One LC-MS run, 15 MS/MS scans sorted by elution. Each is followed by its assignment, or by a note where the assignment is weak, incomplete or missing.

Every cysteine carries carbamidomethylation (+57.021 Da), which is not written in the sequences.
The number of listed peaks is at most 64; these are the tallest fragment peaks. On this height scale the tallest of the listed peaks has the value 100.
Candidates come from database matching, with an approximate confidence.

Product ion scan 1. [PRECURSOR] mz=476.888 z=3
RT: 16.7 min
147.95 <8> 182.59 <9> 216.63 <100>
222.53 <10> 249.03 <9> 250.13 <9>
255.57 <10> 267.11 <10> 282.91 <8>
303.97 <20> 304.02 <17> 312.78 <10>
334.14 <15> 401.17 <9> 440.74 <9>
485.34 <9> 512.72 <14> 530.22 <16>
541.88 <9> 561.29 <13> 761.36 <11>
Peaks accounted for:
mz,ion
761.36,y6
401.17,b3 +RDE
530.22,b4 +E
334.14,b5++ +H
512.72,b8++ +ELD
Proposed sequence: RDEEHELDQEK picked at isotope +1 [moderate]

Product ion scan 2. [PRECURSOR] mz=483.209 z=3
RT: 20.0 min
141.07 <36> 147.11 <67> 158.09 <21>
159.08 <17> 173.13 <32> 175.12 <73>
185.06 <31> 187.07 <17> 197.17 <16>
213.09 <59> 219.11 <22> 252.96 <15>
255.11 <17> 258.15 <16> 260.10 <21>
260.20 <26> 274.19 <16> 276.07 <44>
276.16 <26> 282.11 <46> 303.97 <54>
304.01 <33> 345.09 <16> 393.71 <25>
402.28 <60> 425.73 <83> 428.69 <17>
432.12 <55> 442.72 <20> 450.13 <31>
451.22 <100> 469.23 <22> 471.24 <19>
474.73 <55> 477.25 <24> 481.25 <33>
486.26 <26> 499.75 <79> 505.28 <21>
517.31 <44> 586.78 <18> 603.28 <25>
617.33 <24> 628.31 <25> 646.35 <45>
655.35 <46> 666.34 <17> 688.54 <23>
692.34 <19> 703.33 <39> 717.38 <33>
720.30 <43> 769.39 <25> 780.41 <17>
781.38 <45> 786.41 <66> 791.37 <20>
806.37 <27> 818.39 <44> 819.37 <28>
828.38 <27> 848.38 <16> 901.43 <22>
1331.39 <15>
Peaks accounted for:
mz,ion
147.11,y1 +K
402.28,y3 +VR
517.31,y4 +D
646.35,y5 +E
717.38,y6 +A
786.41,y7 +S[Dehydrated]
393.71,y7++
901.43,y8 +D
451.22,y8++
499.75,y9++ +P
586.78,y11++ +SS
276.07,b2 +CD
450.13,b4 +SS
769.39,y7-NH3
442.72,y8-NH3++
345.09,b3-H2O
432.12,b4-H2O
282.11,int PDS[Dehydrated]
Proposed sequence: CDSSPDS[Dehydrated]AEDVRK [strong]

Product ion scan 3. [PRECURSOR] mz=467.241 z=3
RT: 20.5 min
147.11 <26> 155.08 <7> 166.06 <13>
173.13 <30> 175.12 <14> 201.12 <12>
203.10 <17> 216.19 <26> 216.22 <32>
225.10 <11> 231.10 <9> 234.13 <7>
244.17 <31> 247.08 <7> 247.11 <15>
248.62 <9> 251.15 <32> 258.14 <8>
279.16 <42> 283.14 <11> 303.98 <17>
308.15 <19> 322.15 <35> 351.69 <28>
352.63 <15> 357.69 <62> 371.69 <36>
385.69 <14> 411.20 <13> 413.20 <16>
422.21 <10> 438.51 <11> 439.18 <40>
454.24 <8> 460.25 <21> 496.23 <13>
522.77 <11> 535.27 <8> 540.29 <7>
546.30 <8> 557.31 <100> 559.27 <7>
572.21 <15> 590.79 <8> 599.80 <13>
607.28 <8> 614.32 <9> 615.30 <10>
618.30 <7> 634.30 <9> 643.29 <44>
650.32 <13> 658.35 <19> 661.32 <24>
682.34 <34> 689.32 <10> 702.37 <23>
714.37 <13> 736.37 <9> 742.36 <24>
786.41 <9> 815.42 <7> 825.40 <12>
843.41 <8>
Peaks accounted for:
mz,ion
147.11,y1 +K
460.25,y4 +GQQ
557.31,y5 +P
279.16,y5++
658.35,y6 +T
225.10,b2 +SH
496.23,b4 +RD
248.62,b4++
643.29,b5 +F
322.15,b5++
742.36,b6 +V
371.69,b6++
843.41,b7 +T
422.21,b7++
258.14,y2-NH3
825.40,b7-H2O
413.20,b7-H2O++
618.30,b11-H2O++
615.30,a5
714.37,a6
815.42,a7
283.14,int PGQ
411.20,int PGQQ
Proposed sequence: SHRDFVTPGQQK [very strong]

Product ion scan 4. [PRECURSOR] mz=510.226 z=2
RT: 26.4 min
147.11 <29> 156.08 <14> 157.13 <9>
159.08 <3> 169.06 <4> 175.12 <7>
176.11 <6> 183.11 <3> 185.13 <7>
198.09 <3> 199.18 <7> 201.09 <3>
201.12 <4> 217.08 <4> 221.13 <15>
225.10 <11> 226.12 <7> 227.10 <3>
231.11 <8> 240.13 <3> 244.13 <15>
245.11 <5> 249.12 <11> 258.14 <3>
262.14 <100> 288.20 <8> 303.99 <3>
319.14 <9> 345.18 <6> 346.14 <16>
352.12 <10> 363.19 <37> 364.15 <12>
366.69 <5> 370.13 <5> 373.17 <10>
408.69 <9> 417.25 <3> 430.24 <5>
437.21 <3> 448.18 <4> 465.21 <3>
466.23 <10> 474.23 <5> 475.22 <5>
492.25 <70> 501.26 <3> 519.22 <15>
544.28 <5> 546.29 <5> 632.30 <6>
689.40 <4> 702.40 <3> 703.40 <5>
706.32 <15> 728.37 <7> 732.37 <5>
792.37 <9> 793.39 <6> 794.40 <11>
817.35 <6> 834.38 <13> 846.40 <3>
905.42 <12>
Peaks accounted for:
mz,ion
156.08,y1 +H
319.14,y2 +Y
448.18,y3 +E
519.22,y4 +A
632.30,y5 +L
169.06,b2-H2O
370.13,b5-H2O
159.08,a2
Proposed sequence: EGGGSLAEYH [strong]

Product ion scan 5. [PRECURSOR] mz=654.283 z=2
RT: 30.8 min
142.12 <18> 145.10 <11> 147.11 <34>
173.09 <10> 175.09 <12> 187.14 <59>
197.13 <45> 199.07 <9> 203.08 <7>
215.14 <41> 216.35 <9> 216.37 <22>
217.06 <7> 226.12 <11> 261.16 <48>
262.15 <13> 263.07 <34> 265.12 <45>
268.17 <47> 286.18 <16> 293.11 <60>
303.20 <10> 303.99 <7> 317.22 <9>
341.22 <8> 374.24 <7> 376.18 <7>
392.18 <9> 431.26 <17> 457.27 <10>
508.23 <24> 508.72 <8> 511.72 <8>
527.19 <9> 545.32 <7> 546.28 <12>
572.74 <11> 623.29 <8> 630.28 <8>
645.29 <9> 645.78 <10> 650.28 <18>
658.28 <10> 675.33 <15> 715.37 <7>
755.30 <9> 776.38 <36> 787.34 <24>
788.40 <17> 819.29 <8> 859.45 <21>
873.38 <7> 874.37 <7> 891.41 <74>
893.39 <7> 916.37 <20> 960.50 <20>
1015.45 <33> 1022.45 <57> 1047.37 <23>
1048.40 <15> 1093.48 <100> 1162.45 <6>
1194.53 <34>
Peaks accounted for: none made
Proposed sequence: none found

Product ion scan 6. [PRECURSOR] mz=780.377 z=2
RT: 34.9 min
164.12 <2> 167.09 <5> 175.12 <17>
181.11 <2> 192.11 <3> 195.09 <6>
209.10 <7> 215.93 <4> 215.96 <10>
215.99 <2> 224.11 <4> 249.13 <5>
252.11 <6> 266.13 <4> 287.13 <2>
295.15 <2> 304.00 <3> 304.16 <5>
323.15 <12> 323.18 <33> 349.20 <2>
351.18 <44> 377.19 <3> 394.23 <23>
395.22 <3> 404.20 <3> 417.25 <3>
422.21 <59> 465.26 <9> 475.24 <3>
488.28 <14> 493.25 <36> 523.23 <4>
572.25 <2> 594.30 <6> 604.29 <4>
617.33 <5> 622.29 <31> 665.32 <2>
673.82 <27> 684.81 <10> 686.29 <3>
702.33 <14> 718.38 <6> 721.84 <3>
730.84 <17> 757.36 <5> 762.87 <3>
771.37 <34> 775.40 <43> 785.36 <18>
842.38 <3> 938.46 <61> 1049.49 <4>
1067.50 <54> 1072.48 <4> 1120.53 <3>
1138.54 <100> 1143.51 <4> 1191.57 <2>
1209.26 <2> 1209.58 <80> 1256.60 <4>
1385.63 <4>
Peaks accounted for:
mz,ion
175.12,y1 +R
304.16,y2 +E
417.25,y3 +L
488.28,y4 +A
617.33,y5 +E
718.38,y6 +T
775.40,y7 +G
938.46,y8 +Y
1067.50,y9 +E
1138.54,y10 +A
1209.58,y11 +A
673.82,y12++ +H
702.33,y13++ +G
730.84,y14++ +G
351.18,b4
422.21,b5 +A
493.25,b6 +A
622.29,b7 +E
785.36,b8 +Y
842.38,b9 +G
1072.48,b11 +TE
1143.51,b12 +A
572.25,b12++
1256.60,b13 +L
1385.63,b14 +E
287.13,y2-NH3
1049.49,y9-H2O
1120.53,y10-H2O
1191.57,y11-H2O
721.84,y14-H2O++
404.20,b5-H2O
475.24,b6-H2O
604.29,b7-H2O
323.18,a4
465.26,a6
594.30,a7
757.36,a8
771.37,prec-H2O++
167.09,int GH-CO
181.11,int HA-CO
195.09,int GH
209.10,int HA
252.11,int GGH
266.13,int GHA
323.15,int GGHA
Proposed sequence: VGGHAAEYGTEALER [moderate]

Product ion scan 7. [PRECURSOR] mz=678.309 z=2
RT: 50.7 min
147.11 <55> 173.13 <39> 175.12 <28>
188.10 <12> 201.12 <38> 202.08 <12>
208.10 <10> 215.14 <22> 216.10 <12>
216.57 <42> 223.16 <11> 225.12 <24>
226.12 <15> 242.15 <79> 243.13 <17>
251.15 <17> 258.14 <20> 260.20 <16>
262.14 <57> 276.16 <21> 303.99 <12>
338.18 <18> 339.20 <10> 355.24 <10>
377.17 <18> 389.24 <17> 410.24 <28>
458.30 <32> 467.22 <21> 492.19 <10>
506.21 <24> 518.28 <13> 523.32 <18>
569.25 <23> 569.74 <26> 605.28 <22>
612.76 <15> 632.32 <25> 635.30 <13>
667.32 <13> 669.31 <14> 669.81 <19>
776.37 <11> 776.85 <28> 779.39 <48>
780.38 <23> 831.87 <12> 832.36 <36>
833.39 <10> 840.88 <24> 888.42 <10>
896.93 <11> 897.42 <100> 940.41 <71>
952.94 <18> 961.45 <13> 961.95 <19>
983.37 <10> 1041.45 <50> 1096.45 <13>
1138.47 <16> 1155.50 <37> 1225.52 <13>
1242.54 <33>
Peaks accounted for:
mz,ion
147.11,y1 +K
276.16,y2 +E
389.24,y3 +I
518.28,y4 +E
780.38,y6 +FN[Deamidated]
940.41,y7 +C
1041.45,y8 +T
1155.50,y9 +N
1242.54,y10 +S
201.12,b2 +LS
258.14,y2-H2O
1138.47,y9-NH3
569.25,y9-H2O++
569.74,y9-NH3++
1225.52,y10-NH3
612.76,y10-H2O++
173.13,a2
669.31,prec-H2O++
669.81,prec-H2O++ 13C
Proposed sequence: LSNTCFN[Deamidated]EIEK [moderate]

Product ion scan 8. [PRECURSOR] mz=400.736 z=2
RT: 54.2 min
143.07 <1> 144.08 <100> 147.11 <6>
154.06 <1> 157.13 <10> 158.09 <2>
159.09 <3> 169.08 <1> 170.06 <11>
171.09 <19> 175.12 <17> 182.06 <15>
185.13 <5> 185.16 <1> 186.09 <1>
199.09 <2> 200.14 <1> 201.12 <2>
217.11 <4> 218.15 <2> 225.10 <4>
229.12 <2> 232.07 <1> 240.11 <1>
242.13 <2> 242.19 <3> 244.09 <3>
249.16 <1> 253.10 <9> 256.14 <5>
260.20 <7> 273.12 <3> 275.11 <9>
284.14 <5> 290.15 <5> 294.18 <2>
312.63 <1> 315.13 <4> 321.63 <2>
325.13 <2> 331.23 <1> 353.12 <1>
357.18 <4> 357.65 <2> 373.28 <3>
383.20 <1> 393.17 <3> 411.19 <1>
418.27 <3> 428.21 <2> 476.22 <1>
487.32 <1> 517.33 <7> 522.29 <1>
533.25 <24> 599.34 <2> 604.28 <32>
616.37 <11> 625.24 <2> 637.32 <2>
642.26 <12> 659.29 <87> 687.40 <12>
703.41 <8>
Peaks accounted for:
mz,ion
147.11,y1 +K
218.15,y2 +A
331.23,y3 +L
418.27,y4 +S
517.33,y5 +V
703.41,y6 +W
284.14,b2 +PW
200.14,y2-H2O
201.12,y2-NH3
256.14,a2
159.09,Imm-W
Proposed sequence: PWVSLAK [strong]

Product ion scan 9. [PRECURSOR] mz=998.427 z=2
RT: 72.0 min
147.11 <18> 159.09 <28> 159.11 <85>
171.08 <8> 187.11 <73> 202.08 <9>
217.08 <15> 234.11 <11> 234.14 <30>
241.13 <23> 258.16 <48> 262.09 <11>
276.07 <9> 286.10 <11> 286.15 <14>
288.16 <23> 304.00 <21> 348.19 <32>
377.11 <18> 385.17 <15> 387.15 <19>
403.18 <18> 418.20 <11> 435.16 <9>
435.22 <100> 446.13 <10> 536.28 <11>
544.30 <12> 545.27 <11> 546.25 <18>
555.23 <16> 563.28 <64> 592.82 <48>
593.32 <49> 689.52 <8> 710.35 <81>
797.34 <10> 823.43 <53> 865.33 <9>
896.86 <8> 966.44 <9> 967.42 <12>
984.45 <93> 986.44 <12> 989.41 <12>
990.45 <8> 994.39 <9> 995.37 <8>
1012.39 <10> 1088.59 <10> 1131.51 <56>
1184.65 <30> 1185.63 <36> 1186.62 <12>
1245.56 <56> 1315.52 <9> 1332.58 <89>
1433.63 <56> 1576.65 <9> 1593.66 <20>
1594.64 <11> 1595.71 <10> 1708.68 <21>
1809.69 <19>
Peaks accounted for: none made
Proposed sequence: unassigned

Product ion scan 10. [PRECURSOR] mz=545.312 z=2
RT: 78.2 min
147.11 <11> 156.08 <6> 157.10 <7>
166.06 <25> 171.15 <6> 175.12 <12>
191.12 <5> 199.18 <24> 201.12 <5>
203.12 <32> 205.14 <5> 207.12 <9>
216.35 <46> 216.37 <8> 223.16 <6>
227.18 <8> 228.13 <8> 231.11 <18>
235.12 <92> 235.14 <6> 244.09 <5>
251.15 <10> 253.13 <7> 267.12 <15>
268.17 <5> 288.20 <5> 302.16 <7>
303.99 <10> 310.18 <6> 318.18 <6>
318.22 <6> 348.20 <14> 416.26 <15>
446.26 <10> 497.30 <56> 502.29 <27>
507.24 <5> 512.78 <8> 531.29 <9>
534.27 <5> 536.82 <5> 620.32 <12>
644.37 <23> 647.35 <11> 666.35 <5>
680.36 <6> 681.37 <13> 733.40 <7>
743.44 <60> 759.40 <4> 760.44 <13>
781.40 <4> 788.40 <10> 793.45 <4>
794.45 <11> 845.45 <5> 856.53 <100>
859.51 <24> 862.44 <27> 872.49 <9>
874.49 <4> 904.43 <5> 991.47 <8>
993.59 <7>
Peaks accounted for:
mz,ion
147.11,y1 +K
534.27,y4 +CNL
647.35,y5 +L
760.44,y6 +L
859.51,y7 +V
231.11,b2 +MV
203.12,a2
Proposed sequence: MVVLLCNLK [strong]

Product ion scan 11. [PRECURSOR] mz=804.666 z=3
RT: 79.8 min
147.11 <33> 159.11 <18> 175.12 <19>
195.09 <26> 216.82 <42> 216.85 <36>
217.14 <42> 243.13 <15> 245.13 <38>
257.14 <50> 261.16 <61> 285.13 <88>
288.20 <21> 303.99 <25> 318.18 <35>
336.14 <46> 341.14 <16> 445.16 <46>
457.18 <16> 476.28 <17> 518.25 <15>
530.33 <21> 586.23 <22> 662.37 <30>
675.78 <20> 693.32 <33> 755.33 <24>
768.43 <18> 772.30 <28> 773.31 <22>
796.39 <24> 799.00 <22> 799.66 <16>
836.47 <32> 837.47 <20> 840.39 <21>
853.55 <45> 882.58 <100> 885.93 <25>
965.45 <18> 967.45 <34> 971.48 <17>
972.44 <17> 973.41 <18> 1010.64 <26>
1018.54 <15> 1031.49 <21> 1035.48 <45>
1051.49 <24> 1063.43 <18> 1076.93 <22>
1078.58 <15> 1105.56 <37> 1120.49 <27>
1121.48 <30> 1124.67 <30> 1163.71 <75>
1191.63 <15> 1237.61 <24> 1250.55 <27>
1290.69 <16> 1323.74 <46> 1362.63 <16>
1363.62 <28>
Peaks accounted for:
mz,ion
147.11,y1 +K
261.16,y2 +N
693.32,y6
840.39,y7 +F
195.09,b2 +HG
457.18,b4 +FD
586.23,b5 +E
772.30,b6 +W
1063.43,b9 +FGS
799.00,prec-NH3+++
Proposed sequence: HGFDEWFGSPN[Deamidated]CHFGPYDNK [moderate]; else HGFDEWFGSPNCHFGPYDNK picked at isotope +1 [very weak]

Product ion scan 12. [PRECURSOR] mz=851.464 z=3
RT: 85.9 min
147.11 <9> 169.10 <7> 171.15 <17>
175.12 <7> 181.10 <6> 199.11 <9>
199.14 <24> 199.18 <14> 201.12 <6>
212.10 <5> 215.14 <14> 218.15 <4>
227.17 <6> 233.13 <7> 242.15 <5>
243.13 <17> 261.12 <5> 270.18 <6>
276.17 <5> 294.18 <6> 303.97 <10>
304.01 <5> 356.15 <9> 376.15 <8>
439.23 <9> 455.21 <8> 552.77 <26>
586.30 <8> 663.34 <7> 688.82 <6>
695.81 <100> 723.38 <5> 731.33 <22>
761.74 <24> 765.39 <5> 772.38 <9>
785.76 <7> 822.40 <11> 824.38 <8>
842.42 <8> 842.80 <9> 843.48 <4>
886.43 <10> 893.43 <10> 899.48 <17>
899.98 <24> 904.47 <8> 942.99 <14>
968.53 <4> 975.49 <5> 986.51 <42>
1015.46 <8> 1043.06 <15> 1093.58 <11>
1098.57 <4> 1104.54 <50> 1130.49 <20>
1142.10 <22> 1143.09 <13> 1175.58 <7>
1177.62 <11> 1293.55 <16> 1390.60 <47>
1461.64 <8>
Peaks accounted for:
mz,ion
147.11,y1 +K
218.15,y2 +A
899.48,y16++
942.99,y17++ +S
986.51,y18++ +S
1043.06,y19++ +I
1093.58,y20++ +T
1142.10,y21++ +P
761.74,y21+++
1177.62,y22++ +A
199.14,b2 +VV
270.18,b3 +A
201.12,y2-NH3
171.15,a2
899.98,y16++ 13C
Proposed sequence: VVAPTISSPVCQEQ[Deamidated]LVEAGRLVAK [weak]; else VVAPTISSPVCQ[Deamidated]EQLVEAGRLVAK [very weak]

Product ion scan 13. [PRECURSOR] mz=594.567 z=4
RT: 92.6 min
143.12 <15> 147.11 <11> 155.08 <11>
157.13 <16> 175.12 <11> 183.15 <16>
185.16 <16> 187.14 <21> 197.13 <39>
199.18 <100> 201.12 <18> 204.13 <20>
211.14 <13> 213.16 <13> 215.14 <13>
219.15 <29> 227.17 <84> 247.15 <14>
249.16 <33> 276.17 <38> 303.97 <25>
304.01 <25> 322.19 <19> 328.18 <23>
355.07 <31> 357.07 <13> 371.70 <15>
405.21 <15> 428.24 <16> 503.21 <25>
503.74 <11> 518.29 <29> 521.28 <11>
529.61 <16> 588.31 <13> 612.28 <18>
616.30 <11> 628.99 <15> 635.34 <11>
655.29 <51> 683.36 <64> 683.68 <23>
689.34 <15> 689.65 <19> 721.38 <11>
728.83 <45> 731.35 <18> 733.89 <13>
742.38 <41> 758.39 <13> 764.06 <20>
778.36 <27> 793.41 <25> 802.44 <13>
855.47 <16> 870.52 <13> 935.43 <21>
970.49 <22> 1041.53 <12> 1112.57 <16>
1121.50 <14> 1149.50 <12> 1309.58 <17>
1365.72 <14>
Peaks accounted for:
mz,ion
175.12,y1 +R
276.17,y2 +T
405.21,y3 +E
518.29,y4 +I
328.18,y5++ +H
742.38,y6 +S
371.70,y6++
855.47,y7 +L
428.24,y7++
970.49,y8 +D
1041.53,y9 +A
521.28,y9++
1112.57,y10 +A
1365.72,y13 +PGV
683.36,y13++
733.89,y14++ +T
628.99,y18+++
215.14,b2 +LT
588.31,b5 +LYD[Dehydrated]
793.41,y15-H2O++
197.13,b2-H2O
187.14,a2
322.19,int IAH
Proposed sequence: LTLYD[Dehydrated]IAHTPGVAADLSHIETR [weak]; else LTLYDIAHT[Dehydrated]PGVAADLSHIETR [very weak]; else LT[Dehydrated]LYDIAHTPGVAADLSHIETR [very weak]

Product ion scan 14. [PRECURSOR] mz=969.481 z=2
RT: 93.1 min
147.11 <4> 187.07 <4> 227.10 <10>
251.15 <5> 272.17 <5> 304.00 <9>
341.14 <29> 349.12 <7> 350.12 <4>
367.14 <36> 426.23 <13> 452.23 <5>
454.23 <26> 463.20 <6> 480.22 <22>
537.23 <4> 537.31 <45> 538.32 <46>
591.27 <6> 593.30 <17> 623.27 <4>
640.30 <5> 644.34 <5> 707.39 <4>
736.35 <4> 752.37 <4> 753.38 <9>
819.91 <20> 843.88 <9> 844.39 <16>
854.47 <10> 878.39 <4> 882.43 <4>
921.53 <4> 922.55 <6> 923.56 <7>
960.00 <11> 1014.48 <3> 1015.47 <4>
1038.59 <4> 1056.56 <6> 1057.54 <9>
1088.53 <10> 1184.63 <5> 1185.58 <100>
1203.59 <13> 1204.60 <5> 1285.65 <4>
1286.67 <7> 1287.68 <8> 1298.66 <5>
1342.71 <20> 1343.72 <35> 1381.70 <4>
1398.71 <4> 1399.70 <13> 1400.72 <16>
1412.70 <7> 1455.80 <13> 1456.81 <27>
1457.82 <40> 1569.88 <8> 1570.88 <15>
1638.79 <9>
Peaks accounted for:
mz,ion
147.11,y1 +K
591.27,y5
878.39,y8 +TAD
1088.53,y10 +PL
1185.58,y11 +P
593.30,y11++
1298.66,y12 +L
1412.70,y13 +N
1638.79,y15 +PE
819.91,y15++
187.07,b2 +DA
640.30,b6
753.38,b7 +L
227.10,y2-NH3
623.27,b6-NH3
736.35,b7-NH3
341.14,int PEN
454.23,int IPEN
Proposed sequence: DAIPENLPPLTADFAED[Dehydrated]K [weak]; else DAIPENLPPLTADFAE[Dehydrated]DK [very weak]

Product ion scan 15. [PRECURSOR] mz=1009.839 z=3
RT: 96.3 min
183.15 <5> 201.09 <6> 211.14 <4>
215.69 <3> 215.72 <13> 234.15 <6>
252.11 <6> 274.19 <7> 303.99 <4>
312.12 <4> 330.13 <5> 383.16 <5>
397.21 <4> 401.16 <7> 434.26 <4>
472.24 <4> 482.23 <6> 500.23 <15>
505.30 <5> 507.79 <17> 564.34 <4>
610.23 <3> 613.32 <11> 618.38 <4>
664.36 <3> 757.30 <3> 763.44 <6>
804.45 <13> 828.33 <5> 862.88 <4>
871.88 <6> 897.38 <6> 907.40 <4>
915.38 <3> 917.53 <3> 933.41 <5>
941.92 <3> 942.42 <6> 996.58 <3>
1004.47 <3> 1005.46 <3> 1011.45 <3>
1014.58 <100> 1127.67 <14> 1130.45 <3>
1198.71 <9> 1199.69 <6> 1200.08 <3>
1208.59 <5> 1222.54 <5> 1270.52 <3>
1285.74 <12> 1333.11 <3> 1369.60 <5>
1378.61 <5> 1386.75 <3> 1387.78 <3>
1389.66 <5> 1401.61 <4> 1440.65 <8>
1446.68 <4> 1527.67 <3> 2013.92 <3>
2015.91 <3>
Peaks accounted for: none made
Proposed sequence: unknown

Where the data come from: The specimen is from Bos taurus. Testis tissue homogenized, digested with PreOmics iST kit; label-free DDA on Q Exactive HF-X with M-Class UPLC, C18 column, 85 min gradient. Experimental condition: material: testes parenchyma. Peptides were generated by digestion with trypsin. MS/MS fragmentation: HCD.